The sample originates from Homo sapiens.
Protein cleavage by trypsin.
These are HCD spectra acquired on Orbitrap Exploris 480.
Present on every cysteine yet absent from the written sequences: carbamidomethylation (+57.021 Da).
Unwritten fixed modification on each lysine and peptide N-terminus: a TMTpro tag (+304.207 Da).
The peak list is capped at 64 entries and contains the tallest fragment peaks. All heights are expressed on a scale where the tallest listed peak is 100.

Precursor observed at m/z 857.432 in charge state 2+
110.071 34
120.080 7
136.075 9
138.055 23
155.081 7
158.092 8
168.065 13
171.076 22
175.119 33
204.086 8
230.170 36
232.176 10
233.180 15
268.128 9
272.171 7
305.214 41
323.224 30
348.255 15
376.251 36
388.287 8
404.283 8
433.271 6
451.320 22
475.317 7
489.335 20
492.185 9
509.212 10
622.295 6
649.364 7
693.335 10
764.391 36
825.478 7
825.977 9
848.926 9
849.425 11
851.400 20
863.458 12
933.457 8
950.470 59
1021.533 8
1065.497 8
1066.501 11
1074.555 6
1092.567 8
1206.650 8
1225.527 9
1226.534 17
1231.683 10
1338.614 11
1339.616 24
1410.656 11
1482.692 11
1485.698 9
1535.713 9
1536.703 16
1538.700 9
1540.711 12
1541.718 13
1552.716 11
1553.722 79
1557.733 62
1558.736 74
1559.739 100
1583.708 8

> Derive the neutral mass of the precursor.
1712.849 Da = 2 × (m/z − 1.00728).

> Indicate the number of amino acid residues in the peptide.
13 residues in total.

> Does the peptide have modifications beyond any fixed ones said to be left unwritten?
No modifications to list.

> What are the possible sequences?
1. ALCDVGTAISCSR: 0.99

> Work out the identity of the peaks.
mz,ion
158.092,y1-NH3+
175.119,y1+
305.214,cleaved tag
348.255,a1+
376.251,b1+
489.335,b2+
492.185,y4-NH3+
509.212,y4+
622.295,y5+
649.364,b3+
693.335,y6+
764.391,b4+
851.400,y8+
863.458,b5+
950.470,y9+
1021.533,b7+
1065.497,y10+
1066.501,y10+ iso1
1074.555,b8-H2O+
1092.567,b8+
1225.527,y11+
1338.614,y12+